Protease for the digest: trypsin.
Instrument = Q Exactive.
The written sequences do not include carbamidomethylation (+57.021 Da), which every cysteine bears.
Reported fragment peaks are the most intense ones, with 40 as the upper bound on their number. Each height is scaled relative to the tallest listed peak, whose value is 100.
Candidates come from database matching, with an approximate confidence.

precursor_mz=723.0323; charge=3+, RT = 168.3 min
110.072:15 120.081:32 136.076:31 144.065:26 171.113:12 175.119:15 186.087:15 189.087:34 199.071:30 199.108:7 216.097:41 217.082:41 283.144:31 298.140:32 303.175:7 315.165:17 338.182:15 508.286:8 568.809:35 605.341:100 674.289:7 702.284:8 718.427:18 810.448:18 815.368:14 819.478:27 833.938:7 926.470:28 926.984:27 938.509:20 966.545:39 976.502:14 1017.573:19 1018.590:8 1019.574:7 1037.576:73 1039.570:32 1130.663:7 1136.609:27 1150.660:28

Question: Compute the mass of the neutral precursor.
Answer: 2166.075 Da, found by subtracting 1.00728 from the m/z and multiplying the difference by 3.

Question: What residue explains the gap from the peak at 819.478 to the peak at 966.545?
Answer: Delta = 147.067; match: phenylalanine (F) (residue mass 147.068).

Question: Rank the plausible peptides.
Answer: DTVGQYESHIAFTLPGLYR
Probability: 99%
Could also be: nothing close

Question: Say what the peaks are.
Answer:
  110.072 immonium H
  120.081 immonium F
  136.076 immonium Y
  171.113 int(GL)
  175.119 y1
  186.087 int(GQ)
  189.087 a2
  199.071 b2-H2O
  217.082 b2
  298.140 b3-H2O
  303.175 y5 2+
  338.182 y2
  508.286 y4
  605.341 y5
  718.427 y6
  819.478 y7
  833.938 y14 2+
  926.470 y16 2+
  966.545 y8
  1019.574 y9-H2O
  1037.576 y9
  1150.660 y10

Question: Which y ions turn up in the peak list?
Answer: y1, y2, y4, y5, y6, y7, y8, y9, y10, y14 and y16.

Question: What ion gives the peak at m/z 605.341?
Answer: For m/z 605.341, the assignment is y5: the last 5 residues (PGLYR), charge 1+.